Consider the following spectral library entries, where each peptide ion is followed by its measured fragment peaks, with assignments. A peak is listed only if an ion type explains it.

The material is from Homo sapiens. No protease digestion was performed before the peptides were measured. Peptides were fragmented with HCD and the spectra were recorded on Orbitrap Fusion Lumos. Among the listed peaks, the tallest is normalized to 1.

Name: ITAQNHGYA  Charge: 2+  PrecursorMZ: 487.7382
#1 110.071, 0.10 [H immonium]
#2 136.076, 0.11 [Y immonium]
#3 145.097, 0.06 [TA-CO internal]
#4 155.082, 0.07 [TA-H2O internal]
#5 173.092, 0.10 [TA internal]
#6 187.144, 0.59 [a2+]
#7 195.088, 0.04 [HG internal]
#8 197.128, 0.17 [b2-H2O+]
#9 215.139, 0.38 [b2+]
#10 243.108, 0.04 [QN internal]
#11 252.109, 0.07 [NH internal]
#12 268.165, 0.06 [b3-H2O+]
#13 431.197, 0.04 [y8++]
#14 447.198, 0.23 [y4+]
#15 451.204, 0.08 [AQNH internal]
#16 561.241, 0.19 [y5+]
#17 672.277, 0.16 [y6-NH3+]
#18 689.299, 0.14 [y6+]
#19 743.313, 0.08 [y7-NH3+]
#20 760.337, 1.00 [y7+]
#21 843.372, 0.09 [y8-H2O+]
#22 844.363, 0.15 [y8-NH3+]
#23 861.385, 0.93 [y8+]
Probability correct: 99%

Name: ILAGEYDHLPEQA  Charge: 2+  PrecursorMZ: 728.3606
#1 136.076, 0.08 [Y immonium]
#2 199.181, 1.00 [a2+]
#3 200.103, 0.16 [y2-H2O+]
#4 201.087, 0.15 [y2-NH3+]
#5 218.114, 0.12 [y2+]
#6 227.103, 0.05 [PE internal]
#7 227.175, 0.61 [b2+]
#8 258.108, 0.06 [EQ internal]
#9 298.212, 0.06 [b3+]
#10 355.161, 0.09 [PEQ internal]
#11 371.193, 0.04 [LAGE internal]
#12 416.156, 0.05 [YDH internal]
#13 427.182, 0.05 [y4-NH3+]
#14 444.209, 0.25 [y4+]
#15 529.241, 0.08 [YDHL internal]
#16 557.298, 0.07 [y5+]
#17 694.353, 0.07 [y6+]
#18 871.433, 0.06 [a8+]
#19 899.425, 0.31 [b8+]
#20 972.440, 0.09 [y8+]
#21 1101.491, 0.04 [y9+]
#22 1140.496, 0.16 [y10-H2O+]
#23 1158.505, 0.25 [y10+]
#24 1229.544, 0.59 [y11+]
#25 1238.606, 0.15 [b11+]
#26 1342.626, 0.08 [y12+]
Probability correct: 99%

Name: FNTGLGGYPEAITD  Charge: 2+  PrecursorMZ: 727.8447
#1 120.081, 0.21 [F immonium]
#2 134.045, 0.05 [y1+]
#3 136.076, 0.16 [Y immonium]
#4 157.133, 0.04 [AI-CO internal]
#5 185.128, 0.04 [AI internal]
#6 187.144, 0.05 [IT-CO internal]
#7 197.129, 0.05 [IT-H2O internal]
#8 215.139, 0.11 [IT internal]
#9 217.082, 0.19 [y2-H2O+]
#10 227.103, 0.18 [PE internal]
#11 235.092, 1.00 [y2+]
#12 262.118, 0.13 [b2+]
#13 286.176, 0.04 [AIT internal]
#14 298.140, 0.31 [PEA internal]
#15 363.168, 0.04 [b3+]
#16 411.224, 0.22 [PEAI internal]
#17 415.220, 0.04 [EAIT internal]
#18 420.186, 0.05 [b4+]
#19 512.273, 0.09 [PEAIT internal]
#20 533.275, 0.05 [b5+]
#21 627.299, 0.07 [y6-H2O+]
#22 629.308, 0.05 [b7-H2O+]
#23 645.309, 0.26 [y6+]
#24 782.382, 0.05 [a8+]
#25 790.376, 0.04 [y7-H2O+]
#26 792.366, 0.22 [b8-H2O+]
#27 793.352, 0.29 [b8-NH3+]
#28 810.380, 0.17 [b8+]
#29 1018.460, 0.05 [b10-H2O+]
#30 1019.449, 0.05 [b10-NH3+]
#31 1036.477, 0.09 [b10+]
#32 1079.515, 0.04 [a11+]
#33 1089.496, 0.13 [b11-H2O+]
#34 1090.490, 0.14 [b11-NH3+]
#35 1107.505, 0.13 [b11+]
#36 1202.567, 0.04 [b12-H2O+]
#37 1203.584, 0.07 [b12-NH3+]
Probability correct: 99%

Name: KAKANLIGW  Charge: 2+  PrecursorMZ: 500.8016
#1 159.092, 0.17 [W immonium]
#2 200.139, 0.17 [b2+]
#3 205.097, 0.52 [y1+]
#4 244.108, 0.17 [y2-H2O+]
#5 262.119, 1.00 [y2+]
#6 299.171, 0.23 [ANL internal]
#7 305.190, 0.09 [b6-NH3++]
#8 609.372, 0.11 [b6-NH3+]
#9 626.398, 0.41 [b6+]
#10 711.487, 0.11 [a7+]
#11 722.458, 0.16 [b7-NH3+]
#12 739.483, 0.84 [b7+]
#13 779.479, 0.08 [b8-NH3+]
#14 796.504, 0.30 [b8+]
Probability correct: 99%